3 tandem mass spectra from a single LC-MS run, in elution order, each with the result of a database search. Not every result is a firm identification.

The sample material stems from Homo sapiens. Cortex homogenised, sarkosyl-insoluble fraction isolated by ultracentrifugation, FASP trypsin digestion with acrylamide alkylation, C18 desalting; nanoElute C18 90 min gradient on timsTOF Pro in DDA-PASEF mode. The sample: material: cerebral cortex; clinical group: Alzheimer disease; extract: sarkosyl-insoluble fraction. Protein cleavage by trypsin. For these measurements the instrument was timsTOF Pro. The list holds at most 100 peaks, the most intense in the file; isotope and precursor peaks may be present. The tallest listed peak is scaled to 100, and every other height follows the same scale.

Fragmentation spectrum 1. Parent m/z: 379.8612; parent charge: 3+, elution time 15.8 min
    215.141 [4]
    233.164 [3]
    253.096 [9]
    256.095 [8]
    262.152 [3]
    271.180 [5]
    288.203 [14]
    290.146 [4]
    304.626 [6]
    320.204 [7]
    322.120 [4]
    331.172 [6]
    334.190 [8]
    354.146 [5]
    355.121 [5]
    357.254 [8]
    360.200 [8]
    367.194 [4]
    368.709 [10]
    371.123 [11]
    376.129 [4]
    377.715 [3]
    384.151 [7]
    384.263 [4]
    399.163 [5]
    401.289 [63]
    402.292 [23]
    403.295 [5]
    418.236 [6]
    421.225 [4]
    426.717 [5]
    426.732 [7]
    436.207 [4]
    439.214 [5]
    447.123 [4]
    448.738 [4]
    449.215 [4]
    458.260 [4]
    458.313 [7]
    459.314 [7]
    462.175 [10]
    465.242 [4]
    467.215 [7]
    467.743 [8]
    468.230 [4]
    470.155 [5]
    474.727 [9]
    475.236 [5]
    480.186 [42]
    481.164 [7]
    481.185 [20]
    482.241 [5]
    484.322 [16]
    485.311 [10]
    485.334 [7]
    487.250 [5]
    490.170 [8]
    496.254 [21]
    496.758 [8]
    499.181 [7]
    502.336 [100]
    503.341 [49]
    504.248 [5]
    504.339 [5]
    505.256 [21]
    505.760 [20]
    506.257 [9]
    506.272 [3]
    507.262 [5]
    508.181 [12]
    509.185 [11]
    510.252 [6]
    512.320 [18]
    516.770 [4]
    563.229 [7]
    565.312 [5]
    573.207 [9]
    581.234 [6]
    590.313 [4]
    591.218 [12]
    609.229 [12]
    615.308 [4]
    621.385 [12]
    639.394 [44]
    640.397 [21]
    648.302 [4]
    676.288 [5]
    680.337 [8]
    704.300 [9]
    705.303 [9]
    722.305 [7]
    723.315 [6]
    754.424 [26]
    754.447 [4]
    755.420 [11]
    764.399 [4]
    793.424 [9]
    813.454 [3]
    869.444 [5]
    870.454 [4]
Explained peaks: [(215.141, "internal TL"), (256.095, "internal GT[Dehydrated]D"), (271.180, "y2-NH3"), (288.203, "y2"), (320.204, "y5++"), (368.709, "y6-H2O++"), (371.123, "internal GT[Dehydrated]DD"), (377.715, "y6++"), (384.151, "b5"), (384.263, "y3-NH3"), (401.289, "y3"), (402.292, "y3 13C"), (403.295, "y3 13C2"), (426.717, "y7-NH3++"), (467.743, "y8-H2O++"), (468.230, "y8-NH3++"), (481.164, "b6-H2O"), (484.322, "y4-H2O"), (485.311, "y4-NH3"), (496.254, "y9-H2O++"), (496.758, "y9-H2O++ 13C"), (499.181, "b6"), (502.336, "y4"), (503.341, "y4 13C"), (505.256, "y9++"), (505.760, "y9++ 13C"), (506.257, "y9++ 13C2"), (621.385, "y5-H2O"), (639.394, "y5"), (640.397, "y5 13C"), (754.424, "y6"), (869.444, "y7"), (870.454, "y7 13C")]
Proposed sequence: GAGT[Dehydrated]DDHTLIR
Certainty: more likely than not
Not ruled out: GAGTD[Dehydrated]DHTLIR, less likely

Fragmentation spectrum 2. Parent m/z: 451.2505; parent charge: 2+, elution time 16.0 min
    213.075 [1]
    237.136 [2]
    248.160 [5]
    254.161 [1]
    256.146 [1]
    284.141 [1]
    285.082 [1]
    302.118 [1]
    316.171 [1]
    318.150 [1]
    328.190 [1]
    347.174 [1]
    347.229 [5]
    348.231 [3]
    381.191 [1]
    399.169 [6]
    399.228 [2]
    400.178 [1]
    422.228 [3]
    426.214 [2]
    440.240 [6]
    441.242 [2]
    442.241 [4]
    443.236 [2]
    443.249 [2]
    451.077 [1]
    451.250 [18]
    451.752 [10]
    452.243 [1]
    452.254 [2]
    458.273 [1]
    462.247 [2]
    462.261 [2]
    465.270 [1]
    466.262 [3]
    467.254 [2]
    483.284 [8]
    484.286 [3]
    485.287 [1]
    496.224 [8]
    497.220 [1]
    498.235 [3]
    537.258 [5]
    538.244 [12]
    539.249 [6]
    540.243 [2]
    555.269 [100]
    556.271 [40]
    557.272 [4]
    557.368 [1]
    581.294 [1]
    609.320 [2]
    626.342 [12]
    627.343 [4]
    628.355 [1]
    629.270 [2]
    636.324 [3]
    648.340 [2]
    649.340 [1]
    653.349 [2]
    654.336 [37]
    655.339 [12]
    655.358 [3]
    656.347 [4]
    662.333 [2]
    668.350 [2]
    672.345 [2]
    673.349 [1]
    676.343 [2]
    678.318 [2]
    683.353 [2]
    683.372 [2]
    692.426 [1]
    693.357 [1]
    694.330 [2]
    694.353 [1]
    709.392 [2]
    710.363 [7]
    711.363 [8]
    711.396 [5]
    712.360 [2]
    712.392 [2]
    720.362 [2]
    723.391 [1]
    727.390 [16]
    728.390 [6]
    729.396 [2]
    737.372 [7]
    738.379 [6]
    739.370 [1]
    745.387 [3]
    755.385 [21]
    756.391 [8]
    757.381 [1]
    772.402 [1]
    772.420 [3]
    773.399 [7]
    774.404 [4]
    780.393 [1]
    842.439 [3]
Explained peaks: [(237.136, "b2-NH3"), (248.160, "y2"), (254.161, "b2"), (256.146, "internal PW-CO"), (284.141, "internal PW"), (347.229, "y3"), (399.169, "internal PWD"), (422.228, "b3-H2O"), (440.240, "b3"), (441.242, "b3 13C"), (442.241, "p-H2O++"), (451.250, "p++"), (451.752, "p++ 13C"), (452.254, "p++ 13C2"), (462.261, "y4"), (498.235, "internal PWDV"), (537.258, "b4-H2O"), (538.244, "b4-NH3"), (539.249, "b4-NH3 13C"), (555.269, "b4"), (556.271, "b4 13C"), (557.272, "b4 13C2"), (626.342, "a5"), (627.343, "a5 13C"), (636.324, "b5-H2O"), (648.340, "y5"), (654.336, "b5"), (655.339, "b5 13C"), (656.347, "b5 13C2"), (727.390, "a6"), (728.390, "a6 13C"), (729.396, "a6 13C2"), (737.372, "b6-H2O"), (738.379, "b6-H2O 13C"), (745.387, "y6"), (755.385, "b6"), (756.391, "b6 13C")]
Proposed sequence: RPWDVTK
Certainty: almost certain

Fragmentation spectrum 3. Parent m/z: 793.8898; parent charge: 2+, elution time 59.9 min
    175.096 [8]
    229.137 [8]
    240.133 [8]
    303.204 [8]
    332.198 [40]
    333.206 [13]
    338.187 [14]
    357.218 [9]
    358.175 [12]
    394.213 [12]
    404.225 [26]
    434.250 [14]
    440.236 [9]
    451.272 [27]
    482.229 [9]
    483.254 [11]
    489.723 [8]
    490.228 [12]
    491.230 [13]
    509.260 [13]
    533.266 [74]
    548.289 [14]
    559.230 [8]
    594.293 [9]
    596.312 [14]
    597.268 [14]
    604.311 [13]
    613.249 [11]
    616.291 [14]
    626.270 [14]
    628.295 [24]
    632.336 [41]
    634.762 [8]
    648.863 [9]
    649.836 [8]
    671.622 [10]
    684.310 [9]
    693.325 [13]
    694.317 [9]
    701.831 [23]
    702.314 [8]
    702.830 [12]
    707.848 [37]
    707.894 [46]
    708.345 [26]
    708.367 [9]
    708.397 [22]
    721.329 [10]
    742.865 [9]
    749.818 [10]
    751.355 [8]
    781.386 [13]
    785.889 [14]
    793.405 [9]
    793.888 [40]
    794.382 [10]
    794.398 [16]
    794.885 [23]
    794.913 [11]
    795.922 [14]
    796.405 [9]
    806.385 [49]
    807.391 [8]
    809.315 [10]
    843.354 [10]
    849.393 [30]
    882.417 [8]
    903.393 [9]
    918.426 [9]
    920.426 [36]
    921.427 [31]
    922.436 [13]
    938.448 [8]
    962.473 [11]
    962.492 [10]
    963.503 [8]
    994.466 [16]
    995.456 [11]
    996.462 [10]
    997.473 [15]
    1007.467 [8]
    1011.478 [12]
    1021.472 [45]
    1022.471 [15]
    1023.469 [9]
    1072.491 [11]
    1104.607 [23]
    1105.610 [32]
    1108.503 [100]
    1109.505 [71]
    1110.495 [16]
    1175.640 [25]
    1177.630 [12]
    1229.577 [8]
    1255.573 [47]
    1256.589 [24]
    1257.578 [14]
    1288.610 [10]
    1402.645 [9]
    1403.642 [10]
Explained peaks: [(332.198, "b3"), (404.225, "y4"), (533.266, "y5"), (548.289, "b5-H2O"), (628.295, "y11++"), (632.336, "y6"), (701.831, "y12++"), (781.386, "b7"), (793.888, "p++"), (806.385, "y7"), (807.391, "y7 13C"), (903.393, "y8-NH3"), (920.426, "y8"), (921.427, "y8 13C"), (922.436, "y8 13C2"), (1021.472, "y9"), (1022.471, "y9 13C"), (1023.469, "y9 13C2"), (1108.503, "y10"), (1109.505, "y10 13C"), (1255.573, "y11"), (1402.645, "y12"), (1403.642, "y12 13C")]
Proposed sequence: IAFFSTNC[Propionamide]VEGTAR
Certainty: almost certain